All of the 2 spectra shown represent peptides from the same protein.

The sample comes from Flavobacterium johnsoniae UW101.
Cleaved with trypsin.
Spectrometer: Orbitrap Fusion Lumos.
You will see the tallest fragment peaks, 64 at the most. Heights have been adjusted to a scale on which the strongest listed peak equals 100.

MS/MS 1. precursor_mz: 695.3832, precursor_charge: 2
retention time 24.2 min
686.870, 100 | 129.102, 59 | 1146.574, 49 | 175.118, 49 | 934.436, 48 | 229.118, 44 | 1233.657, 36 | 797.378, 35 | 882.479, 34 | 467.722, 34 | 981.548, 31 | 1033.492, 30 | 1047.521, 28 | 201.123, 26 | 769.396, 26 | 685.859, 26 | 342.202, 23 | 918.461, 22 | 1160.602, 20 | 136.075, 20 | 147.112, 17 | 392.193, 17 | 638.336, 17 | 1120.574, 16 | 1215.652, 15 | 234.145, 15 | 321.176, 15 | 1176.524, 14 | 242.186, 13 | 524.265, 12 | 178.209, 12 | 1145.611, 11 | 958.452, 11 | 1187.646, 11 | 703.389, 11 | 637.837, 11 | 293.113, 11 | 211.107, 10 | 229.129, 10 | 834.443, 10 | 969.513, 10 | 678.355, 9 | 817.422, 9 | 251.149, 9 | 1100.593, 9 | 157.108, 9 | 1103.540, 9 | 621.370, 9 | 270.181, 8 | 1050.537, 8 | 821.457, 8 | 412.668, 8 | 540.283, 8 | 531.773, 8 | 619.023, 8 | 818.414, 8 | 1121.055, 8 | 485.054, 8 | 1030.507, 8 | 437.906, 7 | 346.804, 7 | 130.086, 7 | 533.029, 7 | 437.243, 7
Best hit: RIGNQAEIVYAR [secure, 99%]
Marked peaks: {"136.075": "imm(Y)", "157.108": "y1-H2O", "175.118": "y1", "229.129": "y2-NH3", "392.193": "y3-NH3", "621.370": "y5", "686.870": "precursor-NH3^2", "769.396": "b7", "821.457": "y7", "882.479": "b8", "981.548": "b9", "1103.540": "y10-NH3", "1120.574": "y10", "1187.646": "a11", "1215.652": "b11", "1233.657": "y11"}
Likely also present: EVLLHNQSFSSK (2+, m/z 694.86): y1 147.112, b2 229.118, y2 234.145, y3 321.176, b3 342.202, y7 797.378, b7 834.443, y8 934.436, y9 1047.521, y10 1160.602

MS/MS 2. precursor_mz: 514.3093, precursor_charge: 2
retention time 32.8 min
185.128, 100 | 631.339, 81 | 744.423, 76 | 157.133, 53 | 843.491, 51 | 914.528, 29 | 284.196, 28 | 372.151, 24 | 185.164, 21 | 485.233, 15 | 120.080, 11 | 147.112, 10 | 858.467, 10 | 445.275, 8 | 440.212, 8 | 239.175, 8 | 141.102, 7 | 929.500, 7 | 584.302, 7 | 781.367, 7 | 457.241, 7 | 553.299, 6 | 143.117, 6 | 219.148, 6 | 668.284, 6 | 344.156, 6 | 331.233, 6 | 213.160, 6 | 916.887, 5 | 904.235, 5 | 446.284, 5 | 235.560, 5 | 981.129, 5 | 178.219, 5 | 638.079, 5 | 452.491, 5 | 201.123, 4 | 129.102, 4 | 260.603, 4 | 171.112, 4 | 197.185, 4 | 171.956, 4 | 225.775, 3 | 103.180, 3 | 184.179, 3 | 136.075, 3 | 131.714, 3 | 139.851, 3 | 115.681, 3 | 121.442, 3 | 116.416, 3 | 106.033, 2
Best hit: IAVIGENAIK [secure, 99%]
Marked peaks: {"129.102": "y1-H2O", "143.117": "int AV-CO", "147.112": "y1", "157.133": "a2", "171.112": "int AV", "185.128": "b2", "185.164": "int VI-CO", "213.160": "int VI", "284.196": "b3", "331.233": "y3", "372.151": "int GENA", "445.275": "y4", "631.339": "y6", "744.423": "y7", "843.491": "y8", "914.528": "y9"}

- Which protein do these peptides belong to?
  Candidate beta-glycosidase Glycoside hydrolase family 3 (Fjoh_3389, A5FEH0).

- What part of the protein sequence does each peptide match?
  IAVIGENAIK (385-394), RIGNQAEIVYAR (420-431).

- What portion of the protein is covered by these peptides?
  3%, that is 22 of 738 residues.